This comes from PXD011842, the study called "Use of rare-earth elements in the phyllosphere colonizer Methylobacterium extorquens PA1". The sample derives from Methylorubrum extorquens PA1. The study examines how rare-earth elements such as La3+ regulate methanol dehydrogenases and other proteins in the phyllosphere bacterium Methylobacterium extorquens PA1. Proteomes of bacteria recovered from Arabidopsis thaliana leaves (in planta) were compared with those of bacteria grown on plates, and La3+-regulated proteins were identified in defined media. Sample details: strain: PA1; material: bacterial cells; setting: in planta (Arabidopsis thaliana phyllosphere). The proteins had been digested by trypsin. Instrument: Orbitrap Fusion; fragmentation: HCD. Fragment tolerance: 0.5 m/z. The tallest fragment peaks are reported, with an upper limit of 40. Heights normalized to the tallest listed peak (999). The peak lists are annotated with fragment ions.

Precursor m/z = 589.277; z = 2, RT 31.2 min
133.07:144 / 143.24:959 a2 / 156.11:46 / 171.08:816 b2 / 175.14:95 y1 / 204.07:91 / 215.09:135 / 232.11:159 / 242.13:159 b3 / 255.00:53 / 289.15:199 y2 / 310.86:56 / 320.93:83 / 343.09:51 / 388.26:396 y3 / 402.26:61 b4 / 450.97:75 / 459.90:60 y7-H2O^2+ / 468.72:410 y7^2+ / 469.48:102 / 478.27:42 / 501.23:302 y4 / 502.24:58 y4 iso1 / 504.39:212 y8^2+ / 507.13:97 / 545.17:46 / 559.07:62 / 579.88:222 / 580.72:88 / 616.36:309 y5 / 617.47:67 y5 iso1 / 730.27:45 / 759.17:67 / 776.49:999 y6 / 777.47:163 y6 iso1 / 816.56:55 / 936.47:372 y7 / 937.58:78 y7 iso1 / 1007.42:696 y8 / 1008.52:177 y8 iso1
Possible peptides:
- AVAC(cam)C(cam)DLVNR, firm
PTMs: carbamidomethylation on C4 and carbamidomethylation on C5 | Elemental formula: C46H80N16O16S2 | Explained intensity: 79% | Backbone bonds with an ion: 8 of 9 | Observed mass: 1176.539 Da | Order not shown by the fragments: A1-V2